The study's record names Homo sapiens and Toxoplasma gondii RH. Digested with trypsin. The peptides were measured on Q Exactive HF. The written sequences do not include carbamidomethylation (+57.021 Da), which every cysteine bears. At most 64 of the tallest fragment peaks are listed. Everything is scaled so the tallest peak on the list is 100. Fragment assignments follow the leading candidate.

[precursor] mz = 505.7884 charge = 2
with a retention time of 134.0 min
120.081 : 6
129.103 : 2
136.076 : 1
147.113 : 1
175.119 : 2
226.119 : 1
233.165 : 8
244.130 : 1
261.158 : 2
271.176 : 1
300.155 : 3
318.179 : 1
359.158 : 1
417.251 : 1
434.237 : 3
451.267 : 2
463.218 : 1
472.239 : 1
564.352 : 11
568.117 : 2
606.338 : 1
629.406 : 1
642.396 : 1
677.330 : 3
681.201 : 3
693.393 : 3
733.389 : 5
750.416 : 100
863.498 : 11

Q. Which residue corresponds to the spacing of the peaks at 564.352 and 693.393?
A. The observed gap, 129.041, agrees with the residue mass of glutamate (E), 129.043.

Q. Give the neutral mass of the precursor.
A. 1009.562 Da. Working: subtract the proton mass 1.00728 from the m/z, then multiply by 2.

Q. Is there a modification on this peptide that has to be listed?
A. Modifications to report: none.

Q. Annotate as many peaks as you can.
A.
175.12  y1 +R
451.27  y3 +YL
564.35  y4 +L
693.39  y5 +E
750.42  y6 +G
863.50  y7 +I
261.16  b2 +FI
318.18  b3 +G
271.18  y2-NH3
434.24  y3-NH3
733.39  y6-NH3
233.17  a2
300.16  int(IGE)
463.22  int(GELY)
120.08  imm(F)
136.08  imm(Y)

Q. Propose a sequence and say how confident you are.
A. FIGELYLR (99%)

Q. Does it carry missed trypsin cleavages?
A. The peptide contains none.

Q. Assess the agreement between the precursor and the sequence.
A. Error +2.6 ppm vs. calculated m/z 505.7871.